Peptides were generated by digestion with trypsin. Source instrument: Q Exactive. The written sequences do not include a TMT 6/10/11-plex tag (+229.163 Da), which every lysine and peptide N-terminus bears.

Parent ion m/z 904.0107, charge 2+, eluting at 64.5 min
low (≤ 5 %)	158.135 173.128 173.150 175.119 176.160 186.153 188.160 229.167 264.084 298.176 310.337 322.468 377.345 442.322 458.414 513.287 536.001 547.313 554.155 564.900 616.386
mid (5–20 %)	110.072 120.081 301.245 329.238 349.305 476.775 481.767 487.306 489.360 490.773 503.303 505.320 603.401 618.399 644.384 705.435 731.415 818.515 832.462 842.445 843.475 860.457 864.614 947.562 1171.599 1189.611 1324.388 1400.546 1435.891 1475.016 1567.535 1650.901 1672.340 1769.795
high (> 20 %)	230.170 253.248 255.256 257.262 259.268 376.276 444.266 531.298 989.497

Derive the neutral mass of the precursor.
1806.007 Da = 2 × (m/z − 1.00728).

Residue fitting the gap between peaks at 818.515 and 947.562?
Gap: 129.047 | Match: glutamate (E) | Residue mass: 129.043

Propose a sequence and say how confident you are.
#1 VDSLSEELSIEK [0.99]

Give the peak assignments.
m/z 230.170: tag ion
m/z 444.266: b2
m/z 376.276: y1
m/z 989.497: b7
m/z 531.298: b3
m/z 301.245: a1
m/z 505.320: y2
m/z 1171.599: b9-H2O
m/z 644.384: b4
m/z 705.435: y4
m/z 1189.611: b9
m/z 731.415: b5
m/z 860.457: b6
m/z 329.238: b1
m/z 947.562: y6
m/z 818.515: y5
m/z 503.303: a3
m/z 832.462: a6
m/z 618.399: y3
m/z 487.306: y2-H2O
m/z 842.445: b6-H2O
m/z 513.287: b3-H2O
m/z 616.386: a4